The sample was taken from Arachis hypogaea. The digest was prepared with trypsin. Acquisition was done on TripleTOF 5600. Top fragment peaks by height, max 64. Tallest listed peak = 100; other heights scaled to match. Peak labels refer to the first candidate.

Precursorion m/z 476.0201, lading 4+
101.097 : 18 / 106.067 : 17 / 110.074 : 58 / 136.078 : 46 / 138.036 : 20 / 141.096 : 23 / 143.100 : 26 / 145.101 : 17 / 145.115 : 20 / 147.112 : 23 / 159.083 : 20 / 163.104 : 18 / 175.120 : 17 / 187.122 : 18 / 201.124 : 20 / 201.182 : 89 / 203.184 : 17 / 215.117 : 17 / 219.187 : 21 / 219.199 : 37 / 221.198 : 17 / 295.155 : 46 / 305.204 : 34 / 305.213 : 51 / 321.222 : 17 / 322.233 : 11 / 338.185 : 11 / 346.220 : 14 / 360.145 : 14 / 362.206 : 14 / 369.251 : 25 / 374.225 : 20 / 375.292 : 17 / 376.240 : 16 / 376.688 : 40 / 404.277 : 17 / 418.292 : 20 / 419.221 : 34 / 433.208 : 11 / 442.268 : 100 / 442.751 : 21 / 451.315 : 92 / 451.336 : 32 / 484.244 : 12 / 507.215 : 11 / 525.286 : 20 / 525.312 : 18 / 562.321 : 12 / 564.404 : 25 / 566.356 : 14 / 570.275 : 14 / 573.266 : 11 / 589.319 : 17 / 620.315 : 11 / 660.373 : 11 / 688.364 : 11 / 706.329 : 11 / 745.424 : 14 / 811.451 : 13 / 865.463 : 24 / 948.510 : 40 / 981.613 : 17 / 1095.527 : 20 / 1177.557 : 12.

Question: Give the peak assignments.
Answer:
442.268 → b1
451.315 → y1
110.074 → imm(H)
305.213 → intact tag
136.078 → imm(Y)
295.155 → b2++
376.688 → b3++
948.510 → b5-H2O
564.404 → y2
865.463 → b4
1095.527 → b6
525.312 → b2-CH4SO
589.319 → b2
566.356 → y7-H2O++
360.145 → TEE internal
688.364 → b3-CH4SO

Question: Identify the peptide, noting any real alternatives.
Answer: [iTRAQ8plex]-HM[Oxidation]YLTEEILK[iTRAQ8plex]
Reliability: 99%

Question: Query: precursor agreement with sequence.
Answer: A theoretical m/z of 476.0220 puts the error at -4.0 ppm.